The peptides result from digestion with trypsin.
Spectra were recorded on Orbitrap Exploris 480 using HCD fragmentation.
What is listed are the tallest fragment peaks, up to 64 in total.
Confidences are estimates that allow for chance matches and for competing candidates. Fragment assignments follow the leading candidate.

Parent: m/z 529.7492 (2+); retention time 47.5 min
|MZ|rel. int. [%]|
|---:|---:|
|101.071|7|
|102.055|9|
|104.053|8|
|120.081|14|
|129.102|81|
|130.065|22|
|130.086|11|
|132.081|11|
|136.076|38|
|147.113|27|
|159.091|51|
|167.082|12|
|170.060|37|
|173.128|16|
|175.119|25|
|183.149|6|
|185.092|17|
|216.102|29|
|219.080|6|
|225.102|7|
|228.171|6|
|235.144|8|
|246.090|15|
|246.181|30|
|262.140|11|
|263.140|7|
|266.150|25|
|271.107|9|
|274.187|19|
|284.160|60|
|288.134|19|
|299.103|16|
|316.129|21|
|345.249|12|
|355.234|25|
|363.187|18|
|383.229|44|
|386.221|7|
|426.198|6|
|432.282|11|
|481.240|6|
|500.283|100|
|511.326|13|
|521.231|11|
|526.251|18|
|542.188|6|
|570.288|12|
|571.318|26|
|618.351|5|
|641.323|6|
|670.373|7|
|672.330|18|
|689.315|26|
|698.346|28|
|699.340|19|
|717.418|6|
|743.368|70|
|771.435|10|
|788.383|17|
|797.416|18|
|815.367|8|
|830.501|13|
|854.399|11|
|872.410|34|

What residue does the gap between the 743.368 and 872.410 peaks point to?
Gap: 129.042 | Match: glutamate (E) | Residue mass: 129.043

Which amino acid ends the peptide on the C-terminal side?
It is arginine (R).

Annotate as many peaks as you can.
immonium E (102.06); immonium W (159.09); y1 (175.12); y2 (274.19); a2 (288.13); b2 (316.13); y4 (500.28); precursor-NH3²⁺ (521.23); y6 (672.33); y7 (743.37); y8-H2O (854.40); y8 (872.41)

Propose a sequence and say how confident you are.
WEAGDPEVR, confident
Another precursor seems to contribute: KPTDGAAGVVYYTDK (3+, m/z 528.93): y1 (147.11); y2 (262.14); y3 (363.19); y4 (526.25); b6 (570.29); b7 (641.32); y5 (689.32); b8 (698.35); y6 (788.38); b9 (797.42)